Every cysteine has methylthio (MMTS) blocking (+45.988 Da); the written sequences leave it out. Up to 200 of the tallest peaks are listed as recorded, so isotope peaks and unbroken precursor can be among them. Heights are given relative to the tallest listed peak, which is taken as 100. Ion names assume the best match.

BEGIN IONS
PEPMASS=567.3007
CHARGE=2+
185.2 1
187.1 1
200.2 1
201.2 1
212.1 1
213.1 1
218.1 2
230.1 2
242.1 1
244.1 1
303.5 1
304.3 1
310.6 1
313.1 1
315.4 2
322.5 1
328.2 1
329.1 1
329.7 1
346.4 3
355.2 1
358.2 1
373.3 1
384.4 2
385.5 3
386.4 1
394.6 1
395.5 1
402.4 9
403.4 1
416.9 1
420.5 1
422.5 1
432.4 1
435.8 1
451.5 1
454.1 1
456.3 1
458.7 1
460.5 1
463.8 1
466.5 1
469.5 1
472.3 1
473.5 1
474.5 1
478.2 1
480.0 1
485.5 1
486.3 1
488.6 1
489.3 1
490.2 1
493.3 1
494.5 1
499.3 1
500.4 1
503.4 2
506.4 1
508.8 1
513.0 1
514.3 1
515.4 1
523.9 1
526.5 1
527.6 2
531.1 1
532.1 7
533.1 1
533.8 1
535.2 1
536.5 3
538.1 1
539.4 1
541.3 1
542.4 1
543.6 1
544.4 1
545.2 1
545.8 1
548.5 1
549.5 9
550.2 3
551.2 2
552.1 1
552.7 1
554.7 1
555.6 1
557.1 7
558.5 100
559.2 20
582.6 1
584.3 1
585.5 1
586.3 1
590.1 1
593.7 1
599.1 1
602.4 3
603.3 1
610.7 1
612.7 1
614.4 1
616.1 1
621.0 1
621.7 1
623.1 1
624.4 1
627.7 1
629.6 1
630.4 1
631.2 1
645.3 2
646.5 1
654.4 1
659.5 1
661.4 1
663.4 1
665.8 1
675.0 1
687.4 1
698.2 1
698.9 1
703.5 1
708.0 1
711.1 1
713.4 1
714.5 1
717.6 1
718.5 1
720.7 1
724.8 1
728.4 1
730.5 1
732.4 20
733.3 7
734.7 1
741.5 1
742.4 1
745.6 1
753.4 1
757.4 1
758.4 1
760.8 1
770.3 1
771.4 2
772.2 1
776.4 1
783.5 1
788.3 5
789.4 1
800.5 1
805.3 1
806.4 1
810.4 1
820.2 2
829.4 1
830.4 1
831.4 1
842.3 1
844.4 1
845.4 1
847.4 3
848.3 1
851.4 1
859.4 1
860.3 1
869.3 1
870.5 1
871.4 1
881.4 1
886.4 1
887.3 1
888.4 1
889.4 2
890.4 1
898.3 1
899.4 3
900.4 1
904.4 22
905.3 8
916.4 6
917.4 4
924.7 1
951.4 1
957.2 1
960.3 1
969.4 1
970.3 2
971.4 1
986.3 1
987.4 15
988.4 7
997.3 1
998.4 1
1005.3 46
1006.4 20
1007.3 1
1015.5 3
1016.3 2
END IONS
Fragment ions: y2 218.1; y3 346.4; y4 532.1; y6 732.4; y7 847.4; y8 904.4; y9 1005.3; b2 230.1; b4 402.4; b6 602.4; b7 788.3; b8 916.4; b9 987.4; b8-NH3 899.4; b9-NH3 970.3; precursor-H2O^2 558.5; precursor-NH3^2 559.2; b4 13C 403.4; y4 13C 533.1; b6 13C 603.3; y6 13C 733.3; b7 13C 789.4; y7 13C 848.3; b8-NH3 13C 900.4; y8 13C 905.3; b8 13C 917.4; b9-NH3 13C 971.4; y9 13C 1006.4
Leading candidate: KTGDSLWQAK (99%)
Molecular formula: C50H80N14O16 | Calculated mass: 1132.5877 Da | Backbone bonds with an ion: 8 of 9 | Residues whose order the peaks leave open: S5-L6

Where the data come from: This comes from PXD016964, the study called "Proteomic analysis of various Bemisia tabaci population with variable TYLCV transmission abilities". The sample was sourced from Bemisia tabaci. Digestion: trypsin. Analysis was carried out on LTQ Orbitrap Velos. MS2 resolution: low (0.5 m/z tolerance).